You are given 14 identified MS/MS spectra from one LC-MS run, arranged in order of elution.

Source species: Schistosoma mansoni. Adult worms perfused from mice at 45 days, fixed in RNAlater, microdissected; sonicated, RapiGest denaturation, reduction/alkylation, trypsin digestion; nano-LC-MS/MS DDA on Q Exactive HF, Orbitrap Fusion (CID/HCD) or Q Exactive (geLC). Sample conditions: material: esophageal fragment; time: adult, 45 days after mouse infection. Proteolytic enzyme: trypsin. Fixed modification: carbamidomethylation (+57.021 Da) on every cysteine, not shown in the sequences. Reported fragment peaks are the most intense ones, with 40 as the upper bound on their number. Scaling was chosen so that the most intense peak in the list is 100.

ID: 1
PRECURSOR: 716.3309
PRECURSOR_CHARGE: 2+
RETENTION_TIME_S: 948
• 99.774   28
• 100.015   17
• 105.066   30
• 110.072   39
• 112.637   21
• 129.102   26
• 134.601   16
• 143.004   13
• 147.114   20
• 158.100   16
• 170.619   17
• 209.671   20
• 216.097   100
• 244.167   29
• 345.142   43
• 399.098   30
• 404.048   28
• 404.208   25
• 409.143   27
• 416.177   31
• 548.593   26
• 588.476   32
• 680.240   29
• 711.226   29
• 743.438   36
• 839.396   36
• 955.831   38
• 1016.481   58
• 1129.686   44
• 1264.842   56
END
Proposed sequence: SQEAISSSM(ox)HNPK (probable)
Formula: C57H94N18O23S | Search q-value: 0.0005
Fragment annotation:
110.072: immonium H
129.102: y1-H2O
147.114: y1
216.097: b2
244.167: y2
345.142: b3
409.143: internal-SSSM(ox)
416.177: b4
839.396: y8-CH4SO
1016.481: y9

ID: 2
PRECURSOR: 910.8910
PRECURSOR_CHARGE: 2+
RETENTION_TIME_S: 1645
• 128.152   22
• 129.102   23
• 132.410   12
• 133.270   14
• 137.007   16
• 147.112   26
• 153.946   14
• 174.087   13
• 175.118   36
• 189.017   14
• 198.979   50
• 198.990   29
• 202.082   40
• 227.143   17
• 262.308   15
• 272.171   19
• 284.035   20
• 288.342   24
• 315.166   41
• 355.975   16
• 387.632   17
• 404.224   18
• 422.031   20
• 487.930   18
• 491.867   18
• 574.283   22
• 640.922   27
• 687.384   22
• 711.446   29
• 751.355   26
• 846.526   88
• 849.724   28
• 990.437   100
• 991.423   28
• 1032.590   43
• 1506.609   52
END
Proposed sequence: NSLGSGDAEATEDGSDAPK (probable)
Formula: C71H113N21O35 | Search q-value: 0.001
Fragment annotation:
129.102: y1-H2O
147.112: y1
174.087: a2
202.082: b2
315.166: b3
574.283: y6
990.437: y10

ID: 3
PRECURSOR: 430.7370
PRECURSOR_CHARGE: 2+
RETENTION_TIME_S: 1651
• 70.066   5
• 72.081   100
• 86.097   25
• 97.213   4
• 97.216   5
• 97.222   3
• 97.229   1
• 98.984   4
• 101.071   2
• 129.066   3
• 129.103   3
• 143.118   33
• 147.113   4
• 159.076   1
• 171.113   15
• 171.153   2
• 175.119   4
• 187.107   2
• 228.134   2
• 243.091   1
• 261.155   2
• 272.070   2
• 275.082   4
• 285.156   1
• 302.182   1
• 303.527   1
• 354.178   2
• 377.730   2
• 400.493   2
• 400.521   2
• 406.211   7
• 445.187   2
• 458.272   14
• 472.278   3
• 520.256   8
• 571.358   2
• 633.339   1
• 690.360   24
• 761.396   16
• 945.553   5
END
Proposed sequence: VAGLNCVK (confident)
Formula: C36H65N11O11S | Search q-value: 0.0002
Fragment annotation:
72.081: immonium V
86.097: immonium L/I
101.071: internal-AG-CO
129.066: internal-AG
129.103: y1-H2O
143.118: a2
147.113: y1
171.113: b2
228.134: b3
275.082: internal-NC
285.156: internal-GLN
406.211: y3
445.187: internal-GLNC
520.256: y4
633.339: y5
690.360: y6
761.396: y7

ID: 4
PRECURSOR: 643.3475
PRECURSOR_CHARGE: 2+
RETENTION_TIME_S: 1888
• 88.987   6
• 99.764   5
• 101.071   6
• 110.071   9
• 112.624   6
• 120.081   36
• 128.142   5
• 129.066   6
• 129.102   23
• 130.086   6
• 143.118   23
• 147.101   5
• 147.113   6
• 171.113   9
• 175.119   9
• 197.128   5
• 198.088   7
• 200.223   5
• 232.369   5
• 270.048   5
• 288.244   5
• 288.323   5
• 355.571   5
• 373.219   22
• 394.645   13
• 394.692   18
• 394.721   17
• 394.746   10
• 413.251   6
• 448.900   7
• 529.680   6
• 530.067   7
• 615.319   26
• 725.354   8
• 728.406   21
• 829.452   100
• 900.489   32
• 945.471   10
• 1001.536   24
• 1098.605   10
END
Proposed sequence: GLNTATLNQPTR (confident)
Formula: C53H92N18O19 | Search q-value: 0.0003
Fragment annotation:
101.071: immonium Q
143.118: a2
171.113: b2
175.119: y1
373.219: y3
615.319: y5
728.406: y6
829.452: y7
900.489: y8
1001.536: y9

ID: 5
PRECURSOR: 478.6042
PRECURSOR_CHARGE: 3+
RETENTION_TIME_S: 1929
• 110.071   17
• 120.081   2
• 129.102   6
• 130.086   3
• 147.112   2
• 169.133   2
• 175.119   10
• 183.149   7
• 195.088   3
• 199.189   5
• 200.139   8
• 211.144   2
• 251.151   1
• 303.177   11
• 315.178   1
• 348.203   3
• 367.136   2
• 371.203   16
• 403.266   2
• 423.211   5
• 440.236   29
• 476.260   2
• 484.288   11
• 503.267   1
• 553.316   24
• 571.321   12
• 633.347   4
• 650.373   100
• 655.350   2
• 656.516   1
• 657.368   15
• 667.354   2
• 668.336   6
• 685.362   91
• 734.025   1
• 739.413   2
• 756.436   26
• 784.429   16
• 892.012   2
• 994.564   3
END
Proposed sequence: RVDISNVPLHGAR (confident)
Formula: C61H104N22O18 | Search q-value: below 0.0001
Fragment annotation:
110.071: immonium H
120.081: b2-NH3^2
175.119: y1
183.149: internal-PL-CO
195.088: internal-HG
211.144: internal-PL
251.151: internal-LH
303.177: y3
348.203: internal-PLH
371.203: b3
423.211: y4-NH3
440.236: y4
476.260: internal-PLHGA
484.288: b4
553.316: y5
571.321: b5
633.347: y6-NH3
650.373: y6
657.368: a6
667.354: b6-H2O
668.336: b6-NH3
685.362: b6
756.436: a7
784.429: b7
994.564: b9

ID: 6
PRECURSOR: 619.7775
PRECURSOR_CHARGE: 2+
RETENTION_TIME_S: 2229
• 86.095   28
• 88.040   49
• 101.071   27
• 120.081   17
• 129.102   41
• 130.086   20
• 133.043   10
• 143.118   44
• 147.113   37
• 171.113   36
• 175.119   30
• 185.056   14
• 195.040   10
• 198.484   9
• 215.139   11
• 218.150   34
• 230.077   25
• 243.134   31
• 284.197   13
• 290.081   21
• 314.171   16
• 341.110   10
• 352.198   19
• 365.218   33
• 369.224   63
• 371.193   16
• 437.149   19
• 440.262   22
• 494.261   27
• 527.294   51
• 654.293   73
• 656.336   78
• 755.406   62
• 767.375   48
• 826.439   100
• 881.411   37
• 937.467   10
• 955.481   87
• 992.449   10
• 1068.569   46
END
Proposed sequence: DNQNLCEFAK (confident)
Formula: C51H79N15O19S | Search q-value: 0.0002
Fragment annotation:
86.095: immonium L/I
88.040: a1
101.071: immonium Q
120.081: immonium F
129.102: y1-H2O
130.086: y1-NH3
133.043: immonium C(cam)
147.113: y1
218.150: y2
230.077: b2
341.110: b3-NH3
365.218: y3
437.149: internal-CEF
494.261: y4
654.293: y5
767.375: y6
881.411: y7
992.449: y8-NH3
Another precursor seems to contribute: AVIEAVESAPPR, charge 2, m/z 619.84; its peaks: b2 171.113, y1 175.119, b3 284.197, y3 369.224, y4 440.262, y5 527.294, y6 656.336, y7 755.406, y8 826.439, y9 955.481, y10 1068.569

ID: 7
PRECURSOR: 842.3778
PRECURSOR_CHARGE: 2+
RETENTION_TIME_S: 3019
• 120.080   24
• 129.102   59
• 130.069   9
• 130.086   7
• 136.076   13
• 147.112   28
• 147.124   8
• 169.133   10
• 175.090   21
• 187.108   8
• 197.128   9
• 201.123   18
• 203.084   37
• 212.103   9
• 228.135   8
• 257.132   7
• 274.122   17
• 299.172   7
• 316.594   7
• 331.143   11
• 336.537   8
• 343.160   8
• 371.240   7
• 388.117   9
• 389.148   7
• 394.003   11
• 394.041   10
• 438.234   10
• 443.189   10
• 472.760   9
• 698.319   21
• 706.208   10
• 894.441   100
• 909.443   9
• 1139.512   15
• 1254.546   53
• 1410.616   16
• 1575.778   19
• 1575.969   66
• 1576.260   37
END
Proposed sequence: MAAGVDMNPVMEQYK (confident)
Formula: C71H114N18O23S3 | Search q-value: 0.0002
Fragment annotation:
129.102: y1-H2O
130.086: y1-NH3
136.076: immonium Y
147.112: y1
169.133: internal-PV-CO
175.090: a2
197.128: internal-PV
203.084: b2
212.103: internal-NP
228.135: internal-AGV
274.122: b3
299.172: internal-AAGV
331.143: b4
343.160: internal-AGVD
389.148: internal-MEQ
438.234: y3
698.319: y5
894.441: y7
1139.512: y9
1254.546: y10

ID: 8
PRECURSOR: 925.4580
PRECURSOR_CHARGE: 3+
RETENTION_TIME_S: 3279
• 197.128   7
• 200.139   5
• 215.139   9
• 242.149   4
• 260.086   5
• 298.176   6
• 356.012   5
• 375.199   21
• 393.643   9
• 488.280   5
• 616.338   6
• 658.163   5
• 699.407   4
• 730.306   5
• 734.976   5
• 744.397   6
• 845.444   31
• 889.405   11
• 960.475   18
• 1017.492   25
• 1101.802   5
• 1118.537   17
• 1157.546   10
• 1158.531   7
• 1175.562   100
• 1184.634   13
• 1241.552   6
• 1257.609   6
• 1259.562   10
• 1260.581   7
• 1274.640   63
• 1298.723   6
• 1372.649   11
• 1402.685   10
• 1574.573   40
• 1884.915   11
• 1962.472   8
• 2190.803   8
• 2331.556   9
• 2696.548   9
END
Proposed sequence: ITTSSDFHPSWIQVGTGDTQQIAER (probable)
Formula: C120H184N34O42 | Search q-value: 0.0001
Fragment annotation:
197.128: b2-H2O
215.139: b2
242.149: internal-IQ
298.176: b3-H2O
375.199: y3
488.280: y4
616.338: y5
744.397: y6
845.444: y7
889.405: b8
960.475: y8
1017.492: y9
1118.537: y10
1157.546: y11-H2O
1158.531: y11-NH3
1175.562: y11
1241.552: b11-H2O
1257.609: y12-NH3
1259.562: b11
1274.640: y12
1372.649: b12
1402.685: y13

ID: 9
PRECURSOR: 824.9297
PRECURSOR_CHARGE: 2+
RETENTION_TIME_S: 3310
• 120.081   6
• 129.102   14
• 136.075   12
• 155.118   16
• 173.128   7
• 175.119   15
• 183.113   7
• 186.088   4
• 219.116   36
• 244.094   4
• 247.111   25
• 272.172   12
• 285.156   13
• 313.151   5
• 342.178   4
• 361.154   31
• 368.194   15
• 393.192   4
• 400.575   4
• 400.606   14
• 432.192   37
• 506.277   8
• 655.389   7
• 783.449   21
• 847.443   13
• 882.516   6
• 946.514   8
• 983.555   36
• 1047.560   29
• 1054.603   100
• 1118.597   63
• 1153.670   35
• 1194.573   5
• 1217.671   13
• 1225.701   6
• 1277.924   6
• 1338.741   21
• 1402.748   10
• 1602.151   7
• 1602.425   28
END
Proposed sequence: M(ox)VNAVATVQNVIM(ox)AR (confident)
Formula: C68H121N21O22S2 | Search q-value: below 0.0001
Fragment annotation:
175.119: y1
183.113: b2-CH4SO
186.088: internal-NA
219.116: a2
247.111: b2
285.156: internal-VNA
342.178: internal-VQN
361.154: b3
368.194: b4-CH4SO
393.192: y3
432.192: b4
506.277: y4
655.389: y6-CH4SO
783.449: y7-CH4SO
847.443: y7
882.516: y8-CH4SO
946.514: y8
1047.560: y9
1054.603: y10-CH4SO
1118.597: y10
1153.670: y11-CH4SO
1217.671: y11
1338.741: y13-CH4SO
1402.748: y13

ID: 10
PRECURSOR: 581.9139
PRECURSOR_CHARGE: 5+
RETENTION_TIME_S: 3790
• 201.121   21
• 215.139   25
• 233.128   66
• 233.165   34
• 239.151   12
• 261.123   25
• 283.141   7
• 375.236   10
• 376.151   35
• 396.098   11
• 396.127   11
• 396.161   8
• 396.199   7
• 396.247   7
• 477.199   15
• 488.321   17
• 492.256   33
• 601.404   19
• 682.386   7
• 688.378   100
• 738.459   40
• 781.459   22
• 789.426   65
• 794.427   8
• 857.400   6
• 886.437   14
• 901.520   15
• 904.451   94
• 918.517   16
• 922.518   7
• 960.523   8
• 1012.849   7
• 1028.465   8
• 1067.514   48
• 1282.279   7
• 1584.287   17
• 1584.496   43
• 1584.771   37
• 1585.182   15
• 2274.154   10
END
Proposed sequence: VRPLDTVHQLM(ox)DLTSPNAYHLIVTR (probable)
Formula: C128H209N37O38S | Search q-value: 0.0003
Fragment annotation:
239.151: b2-NH3
375.236: y3
488.321: y4
601.404: y5
682.386: b6
738.459: y6
781.459: b7
901.520: y7
918.517: b8

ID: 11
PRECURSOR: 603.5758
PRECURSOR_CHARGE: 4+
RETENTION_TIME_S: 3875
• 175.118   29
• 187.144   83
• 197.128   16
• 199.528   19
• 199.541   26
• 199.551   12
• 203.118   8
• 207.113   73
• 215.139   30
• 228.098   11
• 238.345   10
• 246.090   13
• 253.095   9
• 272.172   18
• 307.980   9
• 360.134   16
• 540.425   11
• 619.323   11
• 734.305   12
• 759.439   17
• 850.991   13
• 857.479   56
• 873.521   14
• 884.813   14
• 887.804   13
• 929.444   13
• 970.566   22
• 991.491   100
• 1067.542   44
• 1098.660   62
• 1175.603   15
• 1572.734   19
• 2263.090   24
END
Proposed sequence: GTSFMNNLATYIKLSKIEQPR (probable)
Formula: C107H175N29O32S | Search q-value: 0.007
Fragment annotation:
175.118: y1
228.098: b3-H2O
272.172: y2
360.134: internal-MNN
734.305: b7-H2O
857.479: y7
970.566: y8
1098.660: y9

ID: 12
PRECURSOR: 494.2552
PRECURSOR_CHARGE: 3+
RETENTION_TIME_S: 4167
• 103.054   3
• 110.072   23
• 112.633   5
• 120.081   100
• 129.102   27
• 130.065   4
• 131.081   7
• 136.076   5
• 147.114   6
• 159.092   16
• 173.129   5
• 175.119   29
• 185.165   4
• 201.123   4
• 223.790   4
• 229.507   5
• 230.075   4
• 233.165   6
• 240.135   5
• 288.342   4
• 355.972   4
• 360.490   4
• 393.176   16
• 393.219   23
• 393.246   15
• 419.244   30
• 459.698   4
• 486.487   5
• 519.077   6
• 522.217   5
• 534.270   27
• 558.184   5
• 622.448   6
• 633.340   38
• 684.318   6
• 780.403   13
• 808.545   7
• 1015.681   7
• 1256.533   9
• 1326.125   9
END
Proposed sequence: ASVIDNTFVDMLR (probable)
Formula: C64H105N17O21S | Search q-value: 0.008
Fragment annotation:
120.081: immonium F
131.081: a2
175.119: y1
230.075: internal-DN
240.135: b3-H2O
419.244: y3
534.270: y4
633.340: y5
684.318: b7-NH3
780.403: y6

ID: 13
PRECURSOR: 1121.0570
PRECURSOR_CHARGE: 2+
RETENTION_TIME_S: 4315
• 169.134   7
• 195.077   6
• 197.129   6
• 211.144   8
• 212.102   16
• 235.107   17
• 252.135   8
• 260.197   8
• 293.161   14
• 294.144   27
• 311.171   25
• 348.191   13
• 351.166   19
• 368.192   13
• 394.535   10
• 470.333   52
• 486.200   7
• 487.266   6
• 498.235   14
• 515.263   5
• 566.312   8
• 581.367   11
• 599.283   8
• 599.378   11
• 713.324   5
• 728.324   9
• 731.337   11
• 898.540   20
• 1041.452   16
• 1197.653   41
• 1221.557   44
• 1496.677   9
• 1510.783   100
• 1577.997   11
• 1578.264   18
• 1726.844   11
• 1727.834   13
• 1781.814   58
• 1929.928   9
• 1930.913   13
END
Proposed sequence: NPVGFSEPSEPSDWIEPILK (confident)
Formula: C103H153N23O33 | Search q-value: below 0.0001
Fragment annotation:
169.134: internal-PV-CO
195.077: b2-NH3
197.129: internal-PV
211.144: internal-PI
212.102: b2
260.197: y2
293.161: b3-H2O
294.144: b3-NH3
311.171: b3
351.166: b4-NH3
368.192: b4
470.333: y4
486.200: internal-PSDW
487.266: a5
498.235: b5-NH3
515.263: b5
581.367: y5-H2O
599.283: internal-PSDWI
599.378: y5
713.324: b7-H2O
728.324: internal-PSDWIE
731.337: b7
898.540: y7
1197.653: y10
1510.783: y13
1726.844: y15
1727.834: y15 isotope
Another precursor seems to contribute: YAIIPSTFQPNEEADFMLR, charge 2, m/z 1121.54; its peaks: b2 235.107, b3 348.191, y4 566.312, y10 1221.557, y12 1496.677, y15 1781.814

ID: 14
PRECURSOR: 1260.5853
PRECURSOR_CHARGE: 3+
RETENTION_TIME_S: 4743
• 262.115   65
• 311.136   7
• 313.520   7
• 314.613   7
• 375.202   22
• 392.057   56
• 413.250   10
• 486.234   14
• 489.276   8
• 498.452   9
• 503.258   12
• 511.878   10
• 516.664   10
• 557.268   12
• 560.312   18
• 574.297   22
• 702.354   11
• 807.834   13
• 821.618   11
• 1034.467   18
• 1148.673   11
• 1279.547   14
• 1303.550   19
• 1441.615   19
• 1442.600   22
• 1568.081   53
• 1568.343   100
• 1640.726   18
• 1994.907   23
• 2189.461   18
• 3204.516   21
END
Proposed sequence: FNLQAQLTSLQM(ox)DYDNLQAKYDEESEEASNLR (probable)
Formula: C160H247N43O61S | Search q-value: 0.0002
Fragment annotation:
262.115: b2
375.202: b3
486.234: b4-NH3
489.276: y4
503.258: b4
557.268: b5-NH3
560.312: y5
574.297: b5
702.354: b6
1034.467: y9
1441.615: y12
1640.726: y14
1994.907: b17-NH3